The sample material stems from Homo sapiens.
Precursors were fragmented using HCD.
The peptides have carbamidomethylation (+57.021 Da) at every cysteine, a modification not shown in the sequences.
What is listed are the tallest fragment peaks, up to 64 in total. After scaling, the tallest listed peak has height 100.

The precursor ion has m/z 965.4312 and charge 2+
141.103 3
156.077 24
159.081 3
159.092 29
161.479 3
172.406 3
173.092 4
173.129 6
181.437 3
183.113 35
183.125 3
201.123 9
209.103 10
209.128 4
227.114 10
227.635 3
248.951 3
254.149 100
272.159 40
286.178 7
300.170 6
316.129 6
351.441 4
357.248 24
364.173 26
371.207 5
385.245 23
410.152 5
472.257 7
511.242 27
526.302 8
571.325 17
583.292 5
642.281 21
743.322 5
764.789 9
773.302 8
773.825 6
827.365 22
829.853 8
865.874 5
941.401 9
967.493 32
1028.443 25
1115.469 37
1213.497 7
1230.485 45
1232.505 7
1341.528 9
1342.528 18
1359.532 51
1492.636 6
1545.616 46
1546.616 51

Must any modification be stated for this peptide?
None to report.

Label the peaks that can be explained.
156.08 = y1 +H | 227.11 = y2 +A | 364.17 = y3 +H | 511.24 = y4 +F | 642.28 = y5 +M | 827.37 = y7 +GQ | 941.40 = y8 +N | 1028.44 = y9 +S | 1115.47 = y10 +S | 1230.49 = y11 +D | 1359.53 = y12 +E | 1545.62 = y13 +W | 829.85 = y14++ +L | 201.12 = b2 +VT | 272.16 = b3 +A | 385.25 = b4 +L | 571.33 = b5 +W | 209.10 = y2-H2O | 1341.53 = y12-H2O | 183.11 = b2-H2O | 254.15 = b3-H2O | 173.13 = a2 | 357.25 = a4 | 173.09 = TA internal | 286.18 = TAL internal | 300.17 = LW internal | 316.13 = WE internal | 371.21 = ALW internal | 472.26 = TALW internal | 159.09 = imm. W | 1546.62 = y13 isotope

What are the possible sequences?
VTALWEDSSNGQMFHAH (0.99)

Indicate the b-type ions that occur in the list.
b2, b3, b4 and b5.

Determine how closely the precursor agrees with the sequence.
The mass error is +0.2 ppm, as the calculated m/z is 965.4310.

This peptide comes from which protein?
DNA (cytosine-5)-methyltransferase 1 (DNMT1, P26358), residues 779 to 795.